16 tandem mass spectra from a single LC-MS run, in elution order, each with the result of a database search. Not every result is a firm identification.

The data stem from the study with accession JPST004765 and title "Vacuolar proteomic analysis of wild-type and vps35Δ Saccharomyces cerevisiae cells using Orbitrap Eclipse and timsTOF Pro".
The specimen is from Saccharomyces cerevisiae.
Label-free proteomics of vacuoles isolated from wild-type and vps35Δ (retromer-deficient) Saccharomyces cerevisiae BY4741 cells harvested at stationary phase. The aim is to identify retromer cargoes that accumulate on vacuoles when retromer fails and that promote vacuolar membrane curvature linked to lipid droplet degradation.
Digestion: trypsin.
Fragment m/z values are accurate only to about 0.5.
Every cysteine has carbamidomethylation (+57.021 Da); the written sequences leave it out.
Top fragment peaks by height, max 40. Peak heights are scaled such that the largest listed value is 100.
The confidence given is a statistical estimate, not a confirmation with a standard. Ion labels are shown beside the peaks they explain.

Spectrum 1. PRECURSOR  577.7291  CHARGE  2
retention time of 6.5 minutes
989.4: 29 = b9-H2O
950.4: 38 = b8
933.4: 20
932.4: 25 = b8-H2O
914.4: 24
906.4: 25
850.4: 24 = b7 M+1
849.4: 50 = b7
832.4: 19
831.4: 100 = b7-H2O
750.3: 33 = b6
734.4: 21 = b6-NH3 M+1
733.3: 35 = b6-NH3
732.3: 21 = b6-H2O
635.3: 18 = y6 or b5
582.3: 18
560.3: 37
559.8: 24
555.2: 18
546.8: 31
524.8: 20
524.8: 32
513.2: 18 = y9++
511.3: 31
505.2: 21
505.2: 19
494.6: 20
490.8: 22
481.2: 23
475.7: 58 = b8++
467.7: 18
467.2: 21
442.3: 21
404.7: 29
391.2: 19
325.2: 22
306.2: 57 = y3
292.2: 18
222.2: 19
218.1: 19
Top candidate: EDM[+15.9949]KDDVTGE
Match confidence: 0.99
Intensity explained: 47% | Cleavage: one end was not made by the enzyme

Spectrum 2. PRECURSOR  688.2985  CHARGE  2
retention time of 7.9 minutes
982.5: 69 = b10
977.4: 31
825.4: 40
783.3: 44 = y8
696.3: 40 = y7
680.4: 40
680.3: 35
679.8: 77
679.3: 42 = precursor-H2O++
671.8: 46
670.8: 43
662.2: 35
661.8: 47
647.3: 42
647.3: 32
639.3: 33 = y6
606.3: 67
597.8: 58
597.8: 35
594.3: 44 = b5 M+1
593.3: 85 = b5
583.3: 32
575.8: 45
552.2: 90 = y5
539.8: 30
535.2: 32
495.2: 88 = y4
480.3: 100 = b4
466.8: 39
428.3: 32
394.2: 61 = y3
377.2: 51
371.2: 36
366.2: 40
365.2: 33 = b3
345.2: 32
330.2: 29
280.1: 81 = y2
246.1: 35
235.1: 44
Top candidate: HQVDLSGSGTNNM[+15.9949]
Match confidence: 0.99
Intensity explained: 42% | Cleavage: one end was not made by the enzyme

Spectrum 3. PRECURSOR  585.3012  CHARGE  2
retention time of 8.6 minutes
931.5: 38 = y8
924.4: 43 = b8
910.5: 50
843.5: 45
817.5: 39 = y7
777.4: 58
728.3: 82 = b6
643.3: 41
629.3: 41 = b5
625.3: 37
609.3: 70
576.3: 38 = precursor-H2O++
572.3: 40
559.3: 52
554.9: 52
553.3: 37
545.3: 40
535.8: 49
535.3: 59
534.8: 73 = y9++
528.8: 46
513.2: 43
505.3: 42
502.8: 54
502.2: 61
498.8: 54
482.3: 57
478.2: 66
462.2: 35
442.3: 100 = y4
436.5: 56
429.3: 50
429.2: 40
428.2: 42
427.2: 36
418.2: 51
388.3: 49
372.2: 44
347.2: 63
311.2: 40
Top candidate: THNM[+15.9949]EVPVVK
Match confidence: 0.99
Intensity explained: 23% | Cleavage: one end was not made by the enzyme

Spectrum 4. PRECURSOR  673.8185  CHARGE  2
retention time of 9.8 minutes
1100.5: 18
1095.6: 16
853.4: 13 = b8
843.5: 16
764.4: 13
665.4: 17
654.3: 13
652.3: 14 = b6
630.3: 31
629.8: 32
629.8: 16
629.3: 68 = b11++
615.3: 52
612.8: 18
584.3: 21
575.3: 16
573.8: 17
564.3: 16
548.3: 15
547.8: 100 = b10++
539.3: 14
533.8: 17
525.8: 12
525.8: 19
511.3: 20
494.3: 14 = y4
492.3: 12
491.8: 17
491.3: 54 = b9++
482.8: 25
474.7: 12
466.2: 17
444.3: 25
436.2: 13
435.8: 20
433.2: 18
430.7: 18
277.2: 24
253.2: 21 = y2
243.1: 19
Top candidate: KDHGDVSNQLYA
Match confidence: 0.80

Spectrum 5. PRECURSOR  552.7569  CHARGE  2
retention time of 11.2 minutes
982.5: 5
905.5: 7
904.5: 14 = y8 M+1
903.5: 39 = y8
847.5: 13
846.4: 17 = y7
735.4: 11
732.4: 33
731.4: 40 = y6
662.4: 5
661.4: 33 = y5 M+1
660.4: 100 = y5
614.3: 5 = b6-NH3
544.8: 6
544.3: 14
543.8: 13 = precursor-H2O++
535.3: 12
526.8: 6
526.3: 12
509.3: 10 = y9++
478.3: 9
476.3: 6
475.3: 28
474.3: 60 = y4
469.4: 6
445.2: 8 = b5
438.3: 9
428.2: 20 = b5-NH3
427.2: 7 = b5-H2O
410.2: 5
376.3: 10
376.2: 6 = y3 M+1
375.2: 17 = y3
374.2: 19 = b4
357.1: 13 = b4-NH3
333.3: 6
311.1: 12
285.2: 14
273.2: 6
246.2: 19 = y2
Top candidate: SNGDAWVEAR
Match confidence: 0.99
Intensity explained: 65% | Cleavage: one end was not made by the enzyme

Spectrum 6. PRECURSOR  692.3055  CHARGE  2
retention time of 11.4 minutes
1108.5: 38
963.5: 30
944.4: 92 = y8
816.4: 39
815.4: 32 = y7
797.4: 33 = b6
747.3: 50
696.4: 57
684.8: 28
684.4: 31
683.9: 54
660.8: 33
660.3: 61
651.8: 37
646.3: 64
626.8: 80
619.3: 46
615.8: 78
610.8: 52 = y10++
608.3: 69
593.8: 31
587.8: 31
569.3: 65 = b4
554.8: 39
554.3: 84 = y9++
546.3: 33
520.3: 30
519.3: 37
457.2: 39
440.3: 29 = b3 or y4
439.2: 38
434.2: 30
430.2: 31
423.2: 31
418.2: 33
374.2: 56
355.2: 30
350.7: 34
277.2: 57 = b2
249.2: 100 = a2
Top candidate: YLYENNM[+15.9949]LHGN
Match confidence: 0.99
Intensity explained: 29% | Cleavage: one end was not made by the enzyme

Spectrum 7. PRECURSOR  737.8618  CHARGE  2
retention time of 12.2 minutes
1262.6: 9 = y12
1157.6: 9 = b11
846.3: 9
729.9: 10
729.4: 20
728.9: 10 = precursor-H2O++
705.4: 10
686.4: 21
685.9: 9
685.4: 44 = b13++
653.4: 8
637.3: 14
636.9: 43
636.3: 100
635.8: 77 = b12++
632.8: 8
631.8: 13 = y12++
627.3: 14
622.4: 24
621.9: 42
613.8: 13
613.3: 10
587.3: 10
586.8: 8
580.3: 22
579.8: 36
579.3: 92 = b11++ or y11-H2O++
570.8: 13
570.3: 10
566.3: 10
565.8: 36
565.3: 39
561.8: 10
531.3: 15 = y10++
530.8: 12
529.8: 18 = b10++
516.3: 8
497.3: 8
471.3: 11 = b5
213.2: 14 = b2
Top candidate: LVSNGTDSHM[+15.9949]VLVS
Match confidence: 0.99
Intensity explained: 35% | Cleavage: one end was not made by the enzyme

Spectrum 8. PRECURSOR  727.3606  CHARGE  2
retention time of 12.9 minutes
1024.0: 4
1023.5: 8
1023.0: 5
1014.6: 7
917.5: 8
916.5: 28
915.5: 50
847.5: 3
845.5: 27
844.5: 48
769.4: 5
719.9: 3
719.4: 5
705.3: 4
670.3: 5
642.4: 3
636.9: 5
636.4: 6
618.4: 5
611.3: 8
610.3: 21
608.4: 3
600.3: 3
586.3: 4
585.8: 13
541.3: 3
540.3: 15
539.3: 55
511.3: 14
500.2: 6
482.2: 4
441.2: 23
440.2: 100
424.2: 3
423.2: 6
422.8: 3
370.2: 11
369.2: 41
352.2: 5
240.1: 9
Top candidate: no confident match

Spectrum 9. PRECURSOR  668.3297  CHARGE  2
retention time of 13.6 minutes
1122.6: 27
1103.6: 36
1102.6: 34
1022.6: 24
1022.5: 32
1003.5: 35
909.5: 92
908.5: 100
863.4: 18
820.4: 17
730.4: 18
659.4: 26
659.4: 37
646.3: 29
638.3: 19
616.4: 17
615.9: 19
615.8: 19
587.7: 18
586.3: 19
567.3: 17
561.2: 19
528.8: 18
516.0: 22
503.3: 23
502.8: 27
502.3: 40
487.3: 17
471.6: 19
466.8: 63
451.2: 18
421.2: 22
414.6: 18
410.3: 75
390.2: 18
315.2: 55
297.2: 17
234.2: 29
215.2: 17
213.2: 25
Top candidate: unidentified

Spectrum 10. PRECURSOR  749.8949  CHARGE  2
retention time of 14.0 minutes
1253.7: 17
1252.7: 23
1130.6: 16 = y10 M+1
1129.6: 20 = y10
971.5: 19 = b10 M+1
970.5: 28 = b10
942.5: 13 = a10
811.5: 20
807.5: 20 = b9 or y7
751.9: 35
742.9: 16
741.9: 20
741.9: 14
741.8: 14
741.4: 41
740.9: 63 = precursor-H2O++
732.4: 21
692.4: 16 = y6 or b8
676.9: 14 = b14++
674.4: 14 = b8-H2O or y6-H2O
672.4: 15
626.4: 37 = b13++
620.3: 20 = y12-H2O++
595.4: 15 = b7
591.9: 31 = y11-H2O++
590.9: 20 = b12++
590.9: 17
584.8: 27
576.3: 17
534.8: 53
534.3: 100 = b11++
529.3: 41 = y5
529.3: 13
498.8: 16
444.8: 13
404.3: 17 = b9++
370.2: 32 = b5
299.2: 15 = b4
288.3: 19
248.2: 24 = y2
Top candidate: ALGGAPKPDYPIATQ
Match confidence: 0.99
Intensity explained: 58% | Cleavage: one end was not made by the enzyme

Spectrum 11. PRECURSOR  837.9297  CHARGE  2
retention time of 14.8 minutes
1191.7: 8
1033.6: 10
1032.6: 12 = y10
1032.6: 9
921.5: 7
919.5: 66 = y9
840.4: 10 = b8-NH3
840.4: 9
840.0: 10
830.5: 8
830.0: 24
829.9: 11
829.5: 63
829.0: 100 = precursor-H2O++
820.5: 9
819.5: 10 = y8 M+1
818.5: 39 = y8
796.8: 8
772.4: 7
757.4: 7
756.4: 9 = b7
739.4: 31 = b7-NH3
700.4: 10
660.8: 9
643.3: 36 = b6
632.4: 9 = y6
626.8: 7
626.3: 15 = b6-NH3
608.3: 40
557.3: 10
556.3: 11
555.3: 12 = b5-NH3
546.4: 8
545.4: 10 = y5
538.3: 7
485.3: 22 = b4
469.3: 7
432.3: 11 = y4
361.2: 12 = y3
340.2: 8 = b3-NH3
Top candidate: QIDQSAITGESLAVDK
Match confidence: 0.99
Intensity explained: 58% | Cleavage: one end was not made by the enzyme

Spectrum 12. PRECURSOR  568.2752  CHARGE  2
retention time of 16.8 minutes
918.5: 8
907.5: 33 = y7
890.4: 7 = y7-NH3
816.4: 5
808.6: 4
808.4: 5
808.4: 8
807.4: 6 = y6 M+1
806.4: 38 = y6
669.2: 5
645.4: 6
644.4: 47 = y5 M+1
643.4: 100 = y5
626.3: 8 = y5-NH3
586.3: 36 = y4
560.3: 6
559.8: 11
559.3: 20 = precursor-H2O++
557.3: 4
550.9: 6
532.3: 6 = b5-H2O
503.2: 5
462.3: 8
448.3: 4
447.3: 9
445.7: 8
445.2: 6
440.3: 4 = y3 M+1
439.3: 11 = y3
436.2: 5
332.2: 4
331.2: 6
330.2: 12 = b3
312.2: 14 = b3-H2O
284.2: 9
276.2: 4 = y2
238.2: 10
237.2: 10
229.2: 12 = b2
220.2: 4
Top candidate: DLTYGFYTR
Match confidence: 0.99
Intensity explained: 70% | Cleavage: one end was not made by the enzyme

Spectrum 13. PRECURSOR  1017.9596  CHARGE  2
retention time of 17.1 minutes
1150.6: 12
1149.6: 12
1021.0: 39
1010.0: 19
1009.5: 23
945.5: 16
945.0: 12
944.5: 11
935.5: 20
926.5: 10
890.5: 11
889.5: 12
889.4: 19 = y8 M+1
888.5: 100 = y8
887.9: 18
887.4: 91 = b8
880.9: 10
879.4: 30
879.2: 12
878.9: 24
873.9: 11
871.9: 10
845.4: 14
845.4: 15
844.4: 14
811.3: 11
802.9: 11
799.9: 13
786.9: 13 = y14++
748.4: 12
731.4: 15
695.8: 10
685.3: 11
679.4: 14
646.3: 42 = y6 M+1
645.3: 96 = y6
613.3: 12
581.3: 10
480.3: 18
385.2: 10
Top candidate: IYDAGHMVPYDQPEASLE
Match confidence: 0.80

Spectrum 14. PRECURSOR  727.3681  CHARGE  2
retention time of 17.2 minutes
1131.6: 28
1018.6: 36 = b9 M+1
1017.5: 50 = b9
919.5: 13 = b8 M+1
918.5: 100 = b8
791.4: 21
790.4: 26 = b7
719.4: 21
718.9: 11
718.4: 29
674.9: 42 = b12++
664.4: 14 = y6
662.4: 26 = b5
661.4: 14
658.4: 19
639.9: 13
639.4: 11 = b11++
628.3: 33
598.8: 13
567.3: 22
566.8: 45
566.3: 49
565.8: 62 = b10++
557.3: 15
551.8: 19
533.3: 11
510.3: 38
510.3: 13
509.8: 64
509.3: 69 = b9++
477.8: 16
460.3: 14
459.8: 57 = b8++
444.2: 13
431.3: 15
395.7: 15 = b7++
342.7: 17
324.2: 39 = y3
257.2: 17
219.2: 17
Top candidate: KFEEQGAQVLFAS
Match confidence: 0.99
Intensity explained: 49% | Cleavage: one end was not made by the enzyme

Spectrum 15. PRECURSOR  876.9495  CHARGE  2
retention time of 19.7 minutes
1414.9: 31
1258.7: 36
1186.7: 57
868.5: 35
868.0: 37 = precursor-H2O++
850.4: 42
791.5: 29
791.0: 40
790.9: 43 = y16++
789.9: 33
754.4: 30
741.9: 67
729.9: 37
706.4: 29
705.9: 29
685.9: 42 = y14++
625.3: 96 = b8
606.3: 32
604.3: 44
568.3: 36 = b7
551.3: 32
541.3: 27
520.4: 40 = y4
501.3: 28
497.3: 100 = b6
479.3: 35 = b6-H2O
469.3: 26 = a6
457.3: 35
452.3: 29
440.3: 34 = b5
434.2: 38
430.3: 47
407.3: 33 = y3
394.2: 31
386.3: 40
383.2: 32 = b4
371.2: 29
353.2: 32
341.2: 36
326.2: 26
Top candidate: DGPLGGAGPGNPQDIFIK
Match confidence: 0.85
Intensity explained: 36% | Cleavage: one end was not made by the enzyme

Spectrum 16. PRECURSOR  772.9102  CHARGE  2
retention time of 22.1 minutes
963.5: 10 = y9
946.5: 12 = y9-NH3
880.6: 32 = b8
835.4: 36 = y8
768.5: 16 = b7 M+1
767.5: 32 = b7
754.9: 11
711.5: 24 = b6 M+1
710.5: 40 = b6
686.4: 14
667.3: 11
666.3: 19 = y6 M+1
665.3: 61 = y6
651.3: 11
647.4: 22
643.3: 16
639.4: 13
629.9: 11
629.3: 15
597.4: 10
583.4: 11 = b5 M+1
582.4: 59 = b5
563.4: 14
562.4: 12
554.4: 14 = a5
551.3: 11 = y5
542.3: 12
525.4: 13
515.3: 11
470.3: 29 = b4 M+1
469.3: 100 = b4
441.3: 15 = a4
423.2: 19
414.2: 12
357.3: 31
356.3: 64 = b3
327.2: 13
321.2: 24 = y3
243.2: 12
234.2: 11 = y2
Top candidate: IIEILQGLNETSTN
Match confidence: 0.99
Intensity explained: 69% | Cleavage: one end was not made by the enzyme